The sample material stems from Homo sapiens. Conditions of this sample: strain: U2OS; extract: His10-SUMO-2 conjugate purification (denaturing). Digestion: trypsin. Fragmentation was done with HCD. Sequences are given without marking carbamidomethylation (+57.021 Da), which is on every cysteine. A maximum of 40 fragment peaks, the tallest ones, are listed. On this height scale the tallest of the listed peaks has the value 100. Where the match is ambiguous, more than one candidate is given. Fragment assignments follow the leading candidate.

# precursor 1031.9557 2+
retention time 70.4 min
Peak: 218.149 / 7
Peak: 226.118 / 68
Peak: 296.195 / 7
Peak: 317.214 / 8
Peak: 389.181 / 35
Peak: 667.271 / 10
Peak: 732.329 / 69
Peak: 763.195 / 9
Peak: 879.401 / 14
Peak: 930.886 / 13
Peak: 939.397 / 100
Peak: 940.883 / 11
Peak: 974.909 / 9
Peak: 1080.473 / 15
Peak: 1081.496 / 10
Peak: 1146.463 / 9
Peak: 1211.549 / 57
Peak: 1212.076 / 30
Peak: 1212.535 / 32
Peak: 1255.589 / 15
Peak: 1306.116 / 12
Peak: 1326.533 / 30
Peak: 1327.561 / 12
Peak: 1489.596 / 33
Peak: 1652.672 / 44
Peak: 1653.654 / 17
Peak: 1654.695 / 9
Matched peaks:
y2	218.15
int PQ	226.12
int PQY	389.18
int PQYYD	667.27
y6	732.33
y7	879.40
y15-NH3++	930.89
y15++	939.40
y16++	974.91
y9	1080.47
y11	1326.53
y12	1489.60
y13	1652.67
Match: IAPQYYDMSNFPQCEAK at M+1 (90%)
Chemical formula: C91H132N22O29S2 | Theoretical neutral mass: 2060.8972 Da | Matched intensity: 65% | Protein match: ATP-dependent RNA helicase DHX15 (DHX15, O43143) | Protein positions: 761-777 | Observed mass: 2061.897 Da (M+1 peak) | Stretches of unproven order: P3-Q4, D7-M8, S9-N10, P12-E15, A16-K17